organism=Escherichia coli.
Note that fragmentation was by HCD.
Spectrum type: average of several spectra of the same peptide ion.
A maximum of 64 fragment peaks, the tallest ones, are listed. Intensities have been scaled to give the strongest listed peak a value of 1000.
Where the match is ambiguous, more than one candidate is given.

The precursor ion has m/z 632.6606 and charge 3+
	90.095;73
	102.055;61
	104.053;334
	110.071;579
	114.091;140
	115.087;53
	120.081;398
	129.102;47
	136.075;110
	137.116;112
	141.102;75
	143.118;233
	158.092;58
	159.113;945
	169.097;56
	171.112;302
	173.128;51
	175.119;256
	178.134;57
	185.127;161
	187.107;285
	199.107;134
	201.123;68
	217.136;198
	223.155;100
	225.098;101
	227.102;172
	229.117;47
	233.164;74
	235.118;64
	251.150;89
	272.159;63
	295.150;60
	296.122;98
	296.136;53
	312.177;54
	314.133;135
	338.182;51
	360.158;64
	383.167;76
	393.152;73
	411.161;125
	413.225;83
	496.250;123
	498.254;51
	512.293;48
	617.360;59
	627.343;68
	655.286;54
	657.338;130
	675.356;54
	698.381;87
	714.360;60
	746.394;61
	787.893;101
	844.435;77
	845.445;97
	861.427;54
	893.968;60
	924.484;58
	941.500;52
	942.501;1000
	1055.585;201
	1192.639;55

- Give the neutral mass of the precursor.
  From (m/z − 1.00728) × 3 we get 1894.960 Da.

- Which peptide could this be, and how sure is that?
  SVMIDASHLPFAQNISR[+10.0083]
Match probability: 0.99

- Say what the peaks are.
  y1 (185.13), y2 (272.16), y5 (627.34), y6 (698.38), y7 (845.45), y8 (942.50), y9 (1055.59), y10 (1192.64), b2 (187.11), y8-H2O (924.48), b2-H2O (169.10), b4-H2O (413.23), a2 (159.11), internal IS-CO (173.13), internal IS (201.12), internal HL-CO (223.16), internal SH (225.10), internal ID (229.12), internal HL (251.15), internal ASH (296.14), internal SHL (338.18), internal MID (360.16), internal DASH (411.16), imm. M (104.05), imm. H (110.07), imm. F (120.08)

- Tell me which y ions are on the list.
  y1, y2, y5, y6, y7, y8, y9 and y10.

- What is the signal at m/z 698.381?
  Peak at m/z 698.381, assigned y6: the last 6 residues (AQNISR), charge 1+.